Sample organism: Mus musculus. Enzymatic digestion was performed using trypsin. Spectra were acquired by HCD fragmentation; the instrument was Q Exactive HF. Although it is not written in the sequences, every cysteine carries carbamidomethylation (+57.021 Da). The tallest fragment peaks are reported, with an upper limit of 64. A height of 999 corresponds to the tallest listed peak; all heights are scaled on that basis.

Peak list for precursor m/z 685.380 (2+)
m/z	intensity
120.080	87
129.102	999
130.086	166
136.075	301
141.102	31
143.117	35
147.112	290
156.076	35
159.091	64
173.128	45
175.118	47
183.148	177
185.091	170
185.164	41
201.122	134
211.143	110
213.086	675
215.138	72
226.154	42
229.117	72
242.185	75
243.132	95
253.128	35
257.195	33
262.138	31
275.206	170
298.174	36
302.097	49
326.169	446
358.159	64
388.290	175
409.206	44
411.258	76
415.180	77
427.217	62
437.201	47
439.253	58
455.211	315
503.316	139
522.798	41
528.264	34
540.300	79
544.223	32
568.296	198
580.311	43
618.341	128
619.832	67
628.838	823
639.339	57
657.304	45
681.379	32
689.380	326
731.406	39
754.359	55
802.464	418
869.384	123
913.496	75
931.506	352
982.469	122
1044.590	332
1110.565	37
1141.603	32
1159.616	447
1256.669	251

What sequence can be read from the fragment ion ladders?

The precursor ion at m/z 685.380 carries charge 2+, so its neutral mass is 1368.745 Da.

Take water plus a proton (19.018) as the start and read the y series from the C-terminus:
y1 147.112: +128.094 = K
y2 275.206: +128.094 = K
y3 388.290: +113.084 = L/I
y4 503.316: +115.026 = D
y5 618.341: +115.025 = D
y6 689.380: +71.039 = A
y7 802.464: +113.084 = L/I
y8 931.506: +129.042 = E
y9 1044.590: +113.084 = L/I
y10 1159.616: +115.026 = D
y11 1256.669: +97.053 = P
From the last y ion to the intact peptide (MH+): 113.08 = L/I

b-ion ladder, read starting at the N-terminus, from a single proton (1.007):
b2 211.143: +210.136 = a gap that may be L/I + P (this step gives no order)
b3 326.169: +115.026 = D
b4 439.253: +113.084 = L/I
b5 568.296: +129.043 = E
b6 681.379: +113.083 = L/I
b 982.469: +301.090 = a gap that may be D + W (this step gives no order)
MH+ - H2O - last b ion: 369.27 = a stretch of undetermined residues

Answer: the peptide is IPDLELADDLKK, with calculated mass 1368.750 Da. The ladders do not distinguish L from I.

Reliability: 0.99
Peak labels:
  147.11 y1
  275.21 y2
  388.29 y3
  503.32 y4
  618.34 y5
  689.38 y6
  802.46 y7
  931.51 y8
  1044.59 y9
  522.80 y9++
  1159.62 y10
  580.31 y10++
  1256.67 y11
  628.84 y11++
  211.14 b2
  326.17 b3
  439.25 b4
  568.30 b5
  681.38 b6
  982.47 b9
  129.10 y1-H2O
  130.09 y1-NH3
  257.20 y2-H2O
  913.50 y8-H2O
  1141.60 y10-H2O
  619.83 y11-H2O++
  183.15 a2
  298.17 a3
  411.26 a4
  540.30 a5
  185.09 internal PD-CO
  201.12 internal DL-CO
  213.09 internal PD
  215.14 internal LE-CO
  229.12 internal DL
  242.19 internal LK
  243.13 internal LE
  302.10 internal ADD
  358.16 internal DLE
  415.18 internal LADD
  455.21 internal PDLE